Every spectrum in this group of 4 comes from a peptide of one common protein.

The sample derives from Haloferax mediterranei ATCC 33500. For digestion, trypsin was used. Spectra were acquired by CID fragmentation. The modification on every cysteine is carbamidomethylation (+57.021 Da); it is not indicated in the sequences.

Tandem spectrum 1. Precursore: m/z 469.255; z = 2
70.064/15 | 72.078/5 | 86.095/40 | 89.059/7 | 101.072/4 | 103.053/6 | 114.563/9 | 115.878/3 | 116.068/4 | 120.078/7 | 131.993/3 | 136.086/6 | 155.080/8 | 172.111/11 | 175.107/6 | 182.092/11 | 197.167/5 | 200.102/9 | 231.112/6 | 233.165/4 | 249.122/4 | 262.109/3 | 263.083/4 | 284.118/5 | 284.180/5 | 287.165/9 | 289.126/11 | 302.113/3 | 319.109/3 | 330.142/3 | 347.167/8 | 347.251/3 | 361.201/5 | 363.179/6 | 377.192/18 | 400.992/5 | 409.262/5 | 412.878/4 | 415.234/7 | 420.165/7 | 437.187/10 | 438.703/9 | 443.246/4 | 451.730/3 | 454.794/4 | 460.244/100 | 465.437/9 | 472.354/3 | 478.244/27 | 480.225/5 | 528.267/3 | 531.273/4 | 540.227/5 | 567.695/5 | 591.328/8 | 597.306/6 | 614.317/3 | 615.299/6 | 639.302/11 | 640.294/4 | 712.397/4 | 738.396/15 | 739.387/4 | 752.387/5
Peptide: QAFITAMR [0.85] / another sequence or form [0.15]
Interpreted peaks:
86.095  immonium L/I
101.072  a1
172.111  a2
182.092  b2-H2O
200.102  b2
231.112  y4-NH3^2
287.165  y5-H2O^2
330.142  b3-NH3
347.167  b3
377.192  y3
460.244  precursor-H2O^2
478.244  y4
591.328  y5
738.396  y6

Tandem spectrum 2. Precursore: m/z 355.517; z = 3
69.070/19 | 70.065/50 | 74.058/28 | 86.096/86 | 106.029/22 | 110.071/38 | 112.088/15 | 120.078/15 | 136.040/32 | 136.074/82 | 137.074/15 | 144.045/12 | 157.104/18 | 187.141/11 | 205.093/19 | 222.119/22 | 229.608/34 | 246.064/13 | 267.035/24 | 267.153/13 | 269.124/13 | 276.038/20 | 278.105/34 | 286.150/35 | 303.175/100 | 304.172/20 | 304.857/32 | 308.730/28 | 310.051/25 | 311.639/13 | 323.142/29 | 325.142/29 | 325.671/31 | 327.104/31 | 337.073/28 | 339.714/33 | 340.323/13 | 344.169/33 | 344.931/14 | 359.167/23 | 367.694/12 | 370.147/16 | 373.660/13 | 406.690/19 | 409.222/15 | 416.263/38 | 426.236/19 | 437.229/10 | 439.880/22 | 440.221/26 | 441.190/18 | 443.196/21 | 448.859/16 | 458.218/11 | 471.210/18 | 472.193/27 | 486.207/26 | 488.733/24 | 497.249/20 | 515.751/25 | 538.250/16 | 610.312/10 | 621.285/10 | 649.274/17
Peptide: ANHYYIQR [0.95]
Interpreted peaks:
86.096  immonium L/I
110.071  immonium H
112.088  immonium R-NH3
136.074  immonium Y
286.150  y2-NH3
303.175  y2
323.142  b3
325.142  b5^2
416.263  y3
440.221  y6^2
486.207  b4
488.733  y7-NH3^2
497.249  y7^2
649.274  b5

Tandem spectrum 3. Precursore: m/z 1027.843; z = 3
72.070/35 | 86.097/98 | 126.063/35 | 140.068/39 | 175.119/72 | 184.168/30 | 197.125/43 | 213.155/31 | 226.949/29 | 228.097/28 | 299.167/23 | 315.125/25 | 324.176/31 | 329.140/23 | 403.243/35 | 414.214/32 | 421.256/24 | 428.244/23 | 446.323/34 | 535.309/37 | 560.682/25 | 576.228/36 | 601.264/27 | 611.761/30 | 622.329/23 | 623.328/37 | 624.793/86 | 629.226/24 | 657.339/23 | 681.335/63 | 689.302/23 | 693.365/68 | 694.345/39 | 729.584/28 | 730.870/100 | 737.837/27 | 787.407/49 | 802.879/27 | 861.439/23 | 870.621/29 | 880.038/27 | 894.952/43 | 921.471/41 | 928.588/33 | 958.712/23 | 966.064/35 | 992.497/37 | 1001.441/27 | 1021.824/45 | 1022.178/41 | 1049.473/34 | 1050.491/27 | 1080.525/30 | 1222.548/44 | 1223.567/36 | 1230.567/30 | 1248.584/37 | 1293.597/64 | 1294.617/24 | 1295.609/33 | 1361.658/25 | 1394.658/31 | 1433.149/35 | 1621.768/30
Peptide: TSGDAGSIFNVAGALVLNTADDADLASNFVR [0.99]
Interpreted peaks:
86.097  immonium L/I
175.119  y1
228.097  b3-H2O
299.167  int. VAGA
403.243  y3-H2O
421.256  y3
535.309  y4
576.228  b7
622.329  y5
689.302  b8
693.365  y6
802.879  y15-NH3^2
921.471  y8
992.497  y9
1021.824  precursor-H2O^3
1022.178  precursor-NH3^3
1049.473  b11
1222.548  y11
1230.567  b14-H2O
1248.584  b14
1293.597  y12
1361.658  b15
1394.658  y13
1621.768  y15

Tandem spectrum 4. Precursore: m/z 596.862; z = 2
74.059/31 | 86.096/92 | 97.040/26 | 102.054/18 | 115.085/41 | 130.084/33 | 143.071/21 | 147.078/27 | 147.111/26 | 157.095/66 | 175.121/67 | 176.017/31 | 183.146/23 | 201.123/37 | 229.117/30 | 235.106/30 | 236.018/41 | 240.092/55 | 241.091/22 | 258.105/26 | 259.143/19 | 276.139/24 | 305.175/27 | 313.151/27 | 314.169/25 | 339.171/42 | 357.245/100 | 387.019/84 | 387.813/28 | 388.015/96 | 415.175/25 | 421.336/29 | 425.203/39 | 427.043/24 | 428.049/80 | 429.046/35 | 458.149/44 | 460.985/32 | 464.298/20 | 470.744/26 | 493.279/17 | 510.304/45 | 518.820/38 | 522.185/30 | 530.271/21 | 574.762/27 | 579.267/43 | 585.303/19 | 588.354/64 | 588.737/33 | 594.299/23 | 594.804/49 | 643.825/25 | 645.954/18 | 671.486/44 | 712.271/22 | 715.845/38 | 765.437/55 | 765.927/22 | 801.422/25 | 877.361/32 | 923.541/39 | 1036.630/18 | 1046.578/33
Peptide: [Carbamyl]-ILAGRPNAPLK [0.90]
Interpreted peaks:
86.096  immonium L/I
130.084  y1-NH3
147.111  y1
157.095  b1
357.245  y3
493.279  int. PNAPL
510.304  y10-NH3^2
518.820  y10^2
588.354  precursor-NH3^2
765.437  b7
923.541  y9
1036.630  y10

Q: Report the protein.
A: ABC-type iron(III) transport system,substrate-binding protein (sfuA, I3R5I9).

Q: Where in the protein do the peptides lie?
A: QAFITAMR (222-229), ANHYYIQR (272-279), ILAGRPNAPLK (280-290), TSGDAGSIFNVAGALVLNTADDADLASNFVR (294-324).

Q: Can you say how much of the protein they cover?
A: 15% coverage, from 58 of 387 residues.